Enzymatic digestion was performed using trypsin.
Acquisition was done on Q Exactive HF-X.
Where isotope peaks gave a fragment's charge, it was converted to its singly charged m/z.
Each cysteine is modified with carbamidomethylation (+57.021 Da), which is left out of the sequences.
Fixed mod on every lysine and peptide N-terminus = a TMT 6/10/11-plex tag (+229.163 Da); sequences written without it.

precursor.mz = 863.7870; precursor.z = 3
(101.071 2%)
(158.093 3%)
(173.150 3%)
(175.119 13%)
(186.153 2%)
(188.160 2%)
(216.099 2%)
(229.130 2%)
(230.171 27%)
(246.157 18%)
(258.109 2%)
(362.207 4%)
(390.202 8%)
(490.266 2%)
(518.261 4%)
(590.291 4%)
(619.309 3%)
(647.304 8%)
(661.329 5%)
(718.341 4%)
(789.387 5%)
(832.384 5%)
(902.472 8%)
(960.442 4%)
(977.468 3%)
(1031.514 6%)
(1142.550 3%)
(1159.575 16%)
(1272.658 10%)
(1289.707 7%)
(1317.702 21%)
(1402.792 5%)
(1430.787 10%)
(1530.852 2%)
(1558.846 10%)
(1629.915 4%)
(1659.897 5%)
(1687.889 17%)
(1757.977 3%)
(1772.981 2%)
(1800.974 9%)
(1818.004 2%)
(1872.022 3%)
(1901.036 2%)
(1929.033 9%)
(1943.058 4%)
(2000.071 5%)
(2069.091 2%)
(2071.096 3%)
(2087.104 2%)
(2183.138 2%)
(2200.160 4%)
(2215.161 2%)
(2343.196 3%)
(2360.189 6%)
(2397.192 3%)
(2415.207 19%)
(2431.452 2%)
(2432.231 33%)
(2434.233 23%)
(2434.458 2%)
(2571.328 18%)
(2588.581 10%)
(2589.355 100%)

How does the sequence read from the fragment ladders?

The precursor m/z of 863.7870 at charge 3+ translates to a neutral mass of 2588.339 Da.

y series (read from the C-terminus; start 19.018, water plus a proton):
y1 175.119: +156.101 = R
y2 246.157: +71.038 = A
y ion 590.291: +344.134 = a gap, left open
y ion 661.329: +71.038 = A
y ion 789.387: +128.058 = Q
y ion 902.472: +113.085 = L/I
y ion 1031.514: +129.042 = E
y ion 1159.575: +128.061 = Q
y ion 1272.658: +113.083 = L/I
y ion 1629.915: +357.257 = K(+229.16)
y ion 1757.977: +128.062 = Q
y ion 1872.022: +114.045 = N
y ion 1943.058: +71.036 = A
y ion 2200.160: +257.102 = a gap that may be A + W, or C(+57.02) + P, or E + Q (this step gives no order)
Intact peptide (MH+) less the final y ion: 389.19 = C(+57.02) with the terminal +229.16

Beginning at a proton (1.007), read the b ions from the N-terminus:
b1 390.202: +389.195 = C(+57.02) with the terminal +229.16
b2 518.261: +128.059 = Q
b3 647.304: +129.043 = E
b4 718.341: +71.037 = A
b5 832.384: +114.043 = N
b6 960.442: +128.058 = Q
b7 1317.702: +357.260 = K(+229.16)
b8 1430.787: +113.085 = L/I
b9 1558.846: +128.059 = Q
b10 1687.889: +129.043 = E
b11 1800.974: +113.085 = L/I
b12 1929.033: +128.059 = Q
b13 2000.071: +71.038 = A
b14 2087.104: +87.033 = S
b15 2215.161: +128.057 = Q
What remains between the final b ion and the whole peptide (MH+, less water)? 356.17 = a gap, left open

From b 2215.161, y 246.157 and the neutral mass: 129.04 = E

The matched peptide reads CQEANQKIQELQASQEAR and has a calculated mass of 2588.338 Da. Note that the steps do not separate L from I.

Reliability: firm
Annotated peaks: [(101.071, "imm(Q)"), (158.093, "y1-NH3"), (175.119, "y1"), (216.099, "int(SQ)"), (229.130, "y2-NH3"), (230.171, "intact tag"), (246.157, "y2"), (258.109, "int(QE)"), (362.207, "a1"), (390.202, "b1"), (490.266, "a2"), (518.261, "b2"), (590.291, "y5"), (619.309, "a3"), (647.304, "b3"), (661.329, "y6"), (718.341, "b4"), (789.387, "y7"), (832.384, "b5"), (902.472, "y8"), (960.442, "b6"), (1031.514, "y9"), (1142.550, "y10-NH3"), (1159.575, "y10"), (1272.658, "y11"), (1289.707, "a7"), (1317.702, "b7"), (1402.792, "a8"), (1430.787, "b8"), (1530.852, "a9"), (1558.846, "b9"), (1629.915, "y12"), (1659.897, "a10"), (1687.889, "b10"), (1757.977, "y13"), (1772.981, "a11"), (1800.974, "b11"), (1872.022, "y14"), (1901.036, "a12"), (1929.033, "b12"), (1943.058, "y15"), (2000.071, "b13"), (2069.091, "b14-H2O"), (2087.104, "b14"), (2183.138, "y17-NH3"), (2200.160, "y17"), (2215.161, "b15"), (2589.355, "p")]